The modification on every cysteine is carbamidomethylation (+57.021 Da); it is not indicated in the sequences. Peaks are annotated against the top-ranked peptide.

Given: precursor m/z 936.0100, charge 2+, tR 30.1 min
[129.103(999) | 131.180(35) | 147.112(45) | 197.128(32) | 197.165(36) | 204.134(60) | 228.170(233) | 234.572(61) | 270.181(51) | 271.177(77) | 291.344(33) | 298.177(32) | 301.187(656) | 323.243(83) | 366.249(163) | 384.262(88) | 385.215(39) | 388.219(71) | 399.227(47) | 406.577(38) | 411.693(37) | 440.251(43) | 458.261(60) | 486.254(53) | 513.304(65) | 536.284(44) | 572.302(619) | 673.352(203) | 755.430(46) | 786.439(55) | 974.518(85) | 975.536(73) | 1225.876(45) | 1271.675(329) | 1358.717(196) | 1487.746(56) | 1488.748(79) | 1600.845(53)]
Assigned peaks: y1 at 147.11 | y2 at 204.13 | y3 at 301.19 | y4 at 388.22 | y6 at 572.30 | y7 at 673.35 | y8 at 786.44 | y10 at 974.52 | y13 at 1271.68 | y14 at 1358.72 | y15 at 1487.75 | y16 at 1600.85 | b2 at 271.18 | b3 at 384.26 | b4 at 513.30 | y1-H2O at 129.10 | b3-H2O at 366.25 | int PTV at 298.18 | int LTPS at 399.23 | int KLES at 458.26 | int PTVST at 486.25 | y15 isotope at 1488.75
Possible peptides:
* (carb)-VKLESPTVSTLTPSSPGK (confidence 0.99)
Elemental formula: C81H139N21O29; Intensity explained: 81%; Bonds covered: 12 of 17; Protein match: Pyrroline-5-carboxylate reductase 2 (PYCR2, Q96C36); Protein positions: 290-307; Observed mass: 1870.005 Da; Order taken from the database: V1-K2, P6-V8, S9-T10, P13-S14

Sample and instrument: Source organism: Homo sapiens. Conditions of this sample: material: lung tissue; clinical group: lung squamous cell carcinoma tumor; method: label-free LC-MS/MS, Q Exactive, basic reversed-phase fractionation; fraction: bRPLC fraction 09. The protease used was trypsin. Precursors were fragmented using HCD.